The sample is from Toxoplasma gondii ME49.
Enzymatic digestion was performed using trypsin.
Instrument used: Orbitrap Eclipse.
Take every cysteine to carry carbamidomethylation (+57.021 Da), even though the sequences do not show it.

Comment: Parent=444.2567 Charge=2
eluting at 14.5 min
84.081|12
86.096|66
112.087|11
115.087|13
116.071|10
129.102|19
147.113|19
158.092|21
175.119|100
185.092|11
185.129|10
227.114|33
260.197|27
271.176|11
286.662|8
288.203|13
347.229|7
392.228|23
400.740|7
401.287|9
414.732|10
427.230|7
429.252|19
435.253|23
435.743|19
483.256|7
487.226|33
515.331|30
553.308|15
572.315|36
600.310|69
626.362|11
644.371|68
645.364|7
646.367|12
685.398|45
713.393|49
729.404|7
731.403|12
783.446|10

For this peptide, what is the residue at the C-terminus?
R (arginine).

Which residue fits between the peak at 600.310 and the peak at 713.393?
The interval measures 113.083 and matches leucine or isoleucine (L/I), residue mass 113.084.

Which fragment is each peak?
86.096 [immonium L/I]; 112.087 [immonium R-NH3]; 158.092 [y1-NH3]; 175.119 [y1]; 227.114 [b2-NH3]; 271.176 [y2-NH3]; 288.203 [y2]; 392.228 [y6-NH3++]; 400.740 [y6++]; 401.287 [y3]; 435.253 [precursor-H2O++]; 435.743 [precursor-NH3++]; 487.226 [b4]; 515.331 [y4]; 572.315 [a5]; 600.310 [b5]; 626.362 [y5-H2O]; 644.371 [y5]; 685.398 [a6]; 713.393 [b6]; 783.446 [y6-NH3]

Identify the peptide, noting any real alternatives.
SRENLLR
ID confidence: confident, 99%

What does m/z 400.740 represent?
m/z 400.740 is assigned as y6++, that is, the last 6 residues (RENLLR), charge 2+.

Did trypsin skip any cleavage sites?
Count: 1. Location: after R2.

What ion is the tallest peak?
The ion y1 accounts for m/z 175.119: the last residue (R), charge 1+.